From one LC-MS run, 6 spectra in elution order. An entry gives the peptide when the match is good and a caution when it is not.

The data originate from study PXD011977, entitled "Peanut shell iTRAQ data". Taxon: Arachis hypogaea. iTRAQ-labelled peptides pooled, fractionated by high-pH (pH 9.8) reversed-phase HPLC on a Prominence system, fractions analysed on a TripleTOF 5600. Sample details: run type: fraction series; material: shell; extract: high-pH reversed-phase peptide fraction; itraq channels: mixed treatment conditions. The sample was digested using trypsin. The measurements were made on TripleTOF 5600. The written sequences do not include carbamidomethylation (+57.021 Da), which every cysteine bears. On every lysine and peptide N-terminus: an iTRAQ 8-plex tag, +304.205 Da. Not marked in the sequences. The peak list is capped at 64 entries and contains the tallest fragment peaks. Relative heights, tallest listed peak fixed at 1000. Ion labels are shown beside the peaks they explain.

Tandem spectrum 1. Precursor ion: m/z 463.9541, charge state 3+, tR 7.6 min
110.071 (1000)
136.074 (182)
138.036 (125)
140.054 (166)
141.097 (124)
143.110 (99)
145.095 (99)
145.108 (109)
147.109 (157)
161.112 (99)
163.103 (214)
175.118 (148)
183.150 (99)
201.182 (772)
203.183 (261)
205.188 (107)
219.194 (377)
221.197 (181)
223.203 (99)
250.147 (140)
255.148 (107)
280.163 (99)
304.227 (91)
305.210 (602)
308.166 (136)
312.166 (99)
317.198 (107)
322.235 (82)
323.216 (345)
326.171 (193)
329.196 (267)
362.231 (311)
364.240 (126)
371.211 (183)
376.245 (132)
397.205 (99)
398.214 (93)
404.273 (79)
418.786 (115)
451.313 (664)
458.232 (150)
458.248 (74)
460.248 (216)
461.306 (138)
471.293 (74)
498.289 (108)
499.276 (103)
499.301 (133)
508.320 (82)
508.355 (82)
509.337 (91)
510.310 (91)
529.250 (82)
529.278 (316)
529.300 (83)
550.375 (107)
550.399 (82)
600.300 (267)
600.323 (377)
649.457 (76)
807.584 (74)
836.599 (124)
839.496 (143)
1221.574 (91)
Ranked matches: unknown

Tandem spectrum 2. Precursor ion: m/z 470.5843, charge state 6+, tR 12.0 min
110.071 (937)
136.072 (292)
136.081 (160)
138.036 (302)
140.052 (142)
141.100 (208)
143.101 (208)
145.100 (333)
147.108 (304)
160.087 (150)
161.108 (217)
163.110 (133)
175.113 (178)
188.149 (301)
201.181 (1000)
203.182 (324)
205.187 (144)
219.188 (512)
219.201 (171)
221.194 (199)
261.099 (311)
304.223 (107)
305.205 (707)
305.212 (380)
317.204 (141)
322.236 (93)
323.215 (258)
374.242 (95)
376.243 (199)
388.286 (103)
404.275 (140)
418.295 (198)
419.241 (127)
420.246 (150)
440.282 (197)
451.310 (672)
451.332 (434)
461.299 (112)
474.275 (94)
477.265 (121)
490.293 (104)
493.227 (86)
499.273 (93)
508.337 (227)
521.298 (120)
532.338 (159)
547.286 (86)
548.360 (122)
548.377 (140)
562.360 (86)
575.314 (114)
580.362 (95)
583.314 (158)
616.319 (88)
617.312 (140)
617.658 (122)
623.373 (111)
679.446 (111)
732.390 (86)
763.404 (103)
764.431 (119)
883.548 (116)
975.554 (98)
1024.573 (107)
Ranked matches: unassigned

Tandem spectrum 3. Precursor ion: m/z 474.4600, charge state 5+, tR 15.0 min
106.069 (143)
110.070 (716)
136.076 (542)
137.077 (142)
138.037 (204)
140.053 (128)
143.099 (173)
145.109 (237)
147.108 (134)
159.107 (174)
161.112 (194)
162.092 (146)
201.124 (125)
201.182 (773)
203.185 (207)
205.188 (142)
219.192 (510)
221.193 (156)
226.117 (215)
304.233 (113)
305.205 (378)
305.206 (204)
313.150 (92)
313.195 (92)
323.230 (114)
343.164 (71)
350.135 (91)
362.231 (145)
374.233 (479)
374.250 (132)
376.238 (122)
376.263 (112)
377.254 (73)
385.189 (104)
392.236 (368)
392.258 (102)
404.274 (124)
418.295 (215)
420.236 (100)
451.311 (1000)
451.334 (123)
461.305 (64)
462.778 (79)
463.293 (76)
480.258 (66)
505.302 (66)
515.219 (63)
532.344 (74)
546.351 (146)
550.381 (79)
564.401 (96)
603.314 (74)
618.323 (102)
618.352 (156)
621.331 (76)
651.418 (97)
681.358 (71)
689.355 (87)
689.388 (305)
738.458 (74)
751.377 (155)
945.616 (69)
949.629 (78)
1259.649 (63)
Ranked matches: no confident match

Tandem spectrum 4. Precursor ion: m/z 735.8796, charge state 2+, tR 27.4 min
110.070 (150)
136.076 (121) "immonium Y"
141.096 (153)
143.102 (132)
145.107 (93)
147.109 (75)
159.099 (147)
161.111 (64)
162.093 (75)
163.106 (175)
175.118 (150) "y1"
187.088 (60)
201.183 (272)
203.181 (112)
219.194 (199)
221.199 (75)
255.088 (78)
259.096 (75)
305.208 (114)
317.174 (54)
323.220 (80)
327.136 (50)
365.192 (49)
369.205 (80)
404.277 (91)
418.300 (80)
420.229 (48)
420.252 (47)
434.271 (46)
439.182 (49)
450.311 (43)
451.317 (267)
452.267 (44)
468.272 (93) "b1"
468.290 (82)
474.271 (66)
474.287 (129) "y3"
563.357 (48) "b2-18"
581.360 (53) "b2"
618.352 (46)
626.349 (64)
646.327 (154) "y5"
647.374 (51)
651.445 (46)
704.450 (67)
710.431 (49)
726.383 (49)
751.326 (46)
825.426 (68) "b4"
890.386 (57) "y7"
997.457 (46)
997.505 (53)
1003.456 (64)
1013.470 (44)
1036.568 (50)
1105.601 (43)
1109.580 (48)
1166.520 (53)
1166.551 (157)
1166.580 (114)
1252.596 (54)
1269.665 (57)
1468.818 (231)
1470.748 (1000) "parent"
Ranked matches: {"YIEDGDLWR": 0.60, "none of these": 0.40}

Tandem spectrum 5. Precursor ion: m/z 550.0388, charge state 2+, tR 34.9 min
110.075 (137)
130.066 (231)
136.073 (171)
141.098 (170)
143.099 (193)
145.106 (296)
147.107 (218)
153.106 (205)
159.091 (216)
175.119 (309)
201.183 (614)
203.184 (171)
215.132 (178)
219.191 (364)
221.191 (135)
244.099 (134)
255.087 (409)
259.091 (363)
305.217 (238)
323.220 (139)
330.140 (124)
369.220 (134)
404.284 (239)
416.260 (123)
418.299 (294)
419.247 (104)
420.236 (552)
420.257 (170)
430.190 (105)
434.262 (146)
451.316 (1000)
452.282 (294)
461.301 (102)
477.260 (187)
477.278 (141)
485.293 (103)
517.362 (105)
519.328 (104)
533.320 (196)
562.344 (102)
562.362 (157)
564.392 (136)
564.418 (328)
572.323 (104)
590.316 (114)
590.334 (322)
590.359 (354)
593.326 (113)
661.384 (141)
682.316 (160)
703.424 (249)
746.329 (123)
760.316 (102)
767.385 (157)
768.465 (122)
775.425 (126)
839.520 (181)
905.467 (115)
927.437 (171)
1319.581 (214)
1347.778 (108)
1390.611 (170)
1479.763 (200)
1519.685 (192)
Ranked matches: none found

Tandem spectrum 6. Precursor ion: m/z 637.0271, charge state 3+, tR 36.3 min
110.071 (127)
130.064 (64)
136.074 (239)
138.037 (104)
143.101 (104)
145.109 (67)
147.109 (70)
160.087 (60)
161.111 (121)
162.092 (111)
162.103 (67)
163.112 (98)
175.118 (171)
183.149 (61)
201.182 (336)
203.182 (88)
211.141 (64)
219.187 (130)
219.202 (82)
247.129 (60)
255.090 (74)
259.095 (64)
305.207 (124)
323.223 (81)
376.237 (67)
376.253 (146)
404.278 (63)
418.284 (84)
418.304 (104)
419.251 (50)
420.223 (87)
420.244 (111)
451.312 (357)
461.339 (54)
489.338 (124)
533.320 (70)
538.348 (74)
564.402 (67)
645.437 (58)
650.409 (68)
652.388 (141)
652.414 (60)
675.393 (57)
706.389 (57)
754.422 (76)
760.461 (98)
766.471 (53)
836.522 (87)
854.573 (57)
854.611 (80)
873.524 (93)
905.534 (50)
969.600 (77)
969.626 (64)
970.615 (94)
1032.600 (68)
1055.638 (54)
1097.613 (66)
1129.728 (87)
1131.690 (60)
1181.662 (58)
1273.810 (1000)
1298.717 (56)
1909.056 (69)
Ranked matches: no reliable match